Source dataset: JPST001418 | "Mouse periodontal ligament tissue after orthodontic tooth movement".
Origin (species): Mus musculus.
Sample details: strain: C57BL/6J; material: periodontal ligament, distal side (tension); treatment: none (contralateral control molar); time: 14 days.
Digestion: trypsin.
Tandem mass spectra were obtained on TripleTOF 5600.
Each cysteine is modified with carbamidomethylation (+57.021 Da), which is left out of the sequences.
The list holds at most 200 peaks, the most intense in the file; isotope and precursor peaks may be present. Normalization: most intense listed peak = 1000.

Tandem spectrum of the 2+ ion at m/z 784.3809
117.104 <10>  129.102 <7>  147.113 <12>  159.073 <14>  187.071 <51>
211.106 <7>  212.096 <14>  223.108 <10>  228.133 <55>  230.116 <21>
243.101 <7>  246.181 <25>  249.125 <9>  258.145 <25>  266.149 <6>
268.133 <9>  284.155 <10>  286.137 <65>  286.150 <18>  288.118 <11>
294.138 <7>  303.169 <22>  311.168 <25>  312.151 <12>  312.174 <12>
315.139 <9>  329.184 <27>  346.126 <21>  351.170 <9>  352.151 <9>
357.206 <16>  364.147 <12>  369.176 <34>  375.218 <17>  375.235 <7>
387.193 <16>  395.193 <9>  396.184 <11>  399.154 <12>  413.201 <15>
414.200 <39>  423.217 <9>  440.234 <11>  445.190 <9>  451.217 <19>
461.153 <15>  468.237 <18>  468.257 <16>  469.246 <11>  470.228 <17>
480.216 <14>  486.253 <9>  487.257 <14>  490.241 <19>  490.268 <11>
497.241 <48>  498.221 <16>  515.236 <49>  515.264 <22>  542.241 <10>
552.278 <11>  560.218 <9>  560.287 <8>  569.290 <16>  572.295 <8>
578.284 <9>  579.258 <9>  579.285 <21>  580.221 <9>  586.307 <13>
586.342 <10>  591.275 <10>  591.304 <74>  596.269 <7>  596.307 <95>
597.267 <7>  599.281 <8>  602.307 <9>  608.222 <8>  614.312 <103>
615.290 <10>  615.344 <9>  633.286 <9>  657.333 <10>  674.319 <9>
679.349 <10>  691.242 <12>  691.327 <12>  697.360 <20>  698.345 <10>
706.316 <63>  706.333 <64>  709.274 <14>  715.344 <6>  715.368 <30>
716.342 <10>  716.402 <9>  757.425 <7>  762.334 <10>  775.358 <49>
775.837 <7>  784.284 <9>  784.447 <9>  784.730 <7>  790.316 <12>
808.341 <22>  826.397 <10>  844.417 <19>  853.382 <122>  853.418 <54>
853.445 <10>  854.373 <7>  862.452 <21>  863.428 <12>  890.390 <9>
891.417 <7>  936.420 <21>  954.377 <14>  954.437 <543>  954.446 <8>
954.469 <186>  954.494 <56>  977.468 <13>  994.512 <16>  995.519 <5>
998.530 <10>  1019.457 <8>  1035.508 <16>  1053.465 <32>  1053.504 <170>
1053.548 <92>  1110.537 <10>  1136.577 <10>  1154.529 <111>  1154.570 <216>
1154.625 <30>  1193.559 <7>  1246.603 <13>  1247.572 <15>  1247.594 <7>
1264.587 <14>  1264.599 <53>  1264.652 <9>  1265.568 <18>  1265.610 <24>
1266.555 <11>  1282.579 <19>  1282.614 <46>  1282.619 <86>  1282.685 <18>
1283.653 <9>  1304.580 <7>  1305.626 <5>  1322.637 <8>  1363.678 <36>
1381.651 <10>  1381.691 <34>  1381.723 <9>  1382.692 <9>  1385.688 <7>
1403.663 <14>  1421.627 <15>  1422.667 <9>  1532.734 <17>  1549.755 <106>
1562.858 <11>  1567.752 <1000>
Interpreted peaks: y1 +K = 147.113 | y2 +V = 246.181 | y3 +E = 375.218 | y4 +D = 490.241 | y5 +T = 591.304 | y6 +D = 706.333 | y7 +F = 853.382 | y8 +T = 954.437 | y9 +V = 1053.504 | y10 +T = 1154.570 | y11 +Q = 1282.614 | y12 +V = 1381.691 | b2 +GE = 187.071 | b3 +V = 286.137 | b4 +Q = 414.200 | b5 +T = 515.236 | b6 +V = 614.312 | b7 +T = 715.368 | b9 +FD = 977.468 | b13 = 1421.627 | y1-H2O = 129.102 | y3-H2O = 357.206 | y8-H2O = 936.420 | y9-H2O = 1035.508 | y11-H2O = 1264.599 | y11-NH3 = 1265.568 | y11-NH3²⁺ = 633.286 | y12-H2O = 1363.678 | b3-H2O = 268.133 | b4-H2O = 396.184 | b5-H2O = 497.241 | b5-NH3 = 498.221 | b6-H2O = 596.307 | b7-H2O = 697.360 | b7-NH3 = 698.345 | b8-H2O = 844.417 | b12-H2O = 1304.580 | a3 = 258.145 | prec-H2O²⁺ = 775.358 | prec = 1567.752 | internal VQ = 228.133 | internal TF = 249.125 | internal VQT = 329.184 | internal TDE = 346.126 | internal TFD = 364.147 | internal TDEV = 445.190 | internal DTDE = 461.153 | y11-H2O iso1 = 1265.610 | y12 iso1 = 1382.692
Potential peptides:
1. GEVQTVTFDTDEVK | 0.99
Modified residues: none
Formula: C67H106N16O27
Monoisotopic mass: 1566.7413 Da
Error: +3.8 ppm
Explained intensity: 62%
Bond coverage: 12 of 13
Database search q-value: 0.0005
Protein: Collagen alpha-1(XII) chain (Col12a1, Q60847)
Species: Mus musculus
Measured neutral mass: 1566.747 Da